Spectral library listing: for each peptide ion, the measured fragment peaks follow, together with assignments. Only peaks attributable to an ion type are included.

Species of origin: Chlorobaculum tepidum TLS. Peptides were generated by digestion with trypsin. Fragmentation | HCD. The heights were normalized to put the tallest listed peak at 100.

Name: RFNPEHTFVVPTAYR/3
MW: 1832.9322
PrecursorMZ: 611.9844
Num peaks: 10
391.191 56 b6^2
432.709 49 b7-H2O^2
441.714 36 b7^2
506.243 38 b8-H2O^2
510.265 22 y4
515.248 48 b8^2
607.320 100 y5
644.315 96 b5
706.384 39 y6
952.524 49 y8
Probability: 0.99